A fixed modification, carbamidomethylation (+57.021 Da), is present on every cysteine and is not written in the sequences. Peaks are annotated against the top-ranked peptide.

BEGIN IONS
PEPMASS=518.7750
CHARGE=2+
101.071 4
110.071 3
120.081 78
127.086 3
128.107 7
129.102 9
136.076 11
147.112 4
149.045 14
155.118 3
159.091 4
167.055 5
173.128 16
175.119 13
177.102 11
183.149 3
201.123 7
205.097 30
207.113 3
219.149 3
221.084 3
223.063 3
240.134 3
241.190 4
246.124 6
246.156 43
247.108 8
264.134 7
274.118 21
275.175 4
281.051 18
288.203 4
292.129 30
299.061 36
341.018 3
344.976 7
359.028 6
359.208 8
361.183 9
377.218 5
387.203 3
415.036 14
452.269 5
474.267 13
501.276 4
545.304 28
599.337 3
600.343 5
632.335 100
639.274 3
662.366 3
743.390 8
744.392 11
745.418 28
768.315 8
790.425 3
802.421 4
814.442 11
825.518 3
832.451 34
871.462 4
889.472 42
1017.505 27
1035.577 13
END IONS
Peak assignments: y1 +R = 175.119, y2 +A = 246.156, y3 +D = 361.183, y4 +L = 474.267, y5 +A = 545.304, y6 +S = 632.335, y7 +L = 745.418, y8 +S = 832.451, y9 +G = 889.472, b2 +FG = 205.097, b3 +S = 292.129, y8-H2O = 814.442, y9-H2O = 871.462, b3-H2O = 274.118, b4-H2O = 387.203, a2 = 177.102, a3 = 264.134, internal SL-CO = 173.128, internal SL = 201.123, imm(F) = 120.081
Proposed peptides:
- FGSLSALDAR: 0.99
Monoisotopic mass: 1035.5349 Da
Precursor error: +0.5 ppm
Share of listed intensity explained: 63%
Bond coverage: 9 of 9
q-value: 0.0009

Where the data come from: The material is from Nicotiana benthamiana. Experimental condition: material: leaf nuclear fractions and isolated Cajal bodies; extract: fluorescence-activated sorted nuclei and particles, crosslink reversed; method: label-free, Orbitrap Exploris 480, top20 HCD; pooled peak list. Protease: trypsin. Peaks come from MaxQuant's processed lists, in which most multiply charged fragments are given as 1+.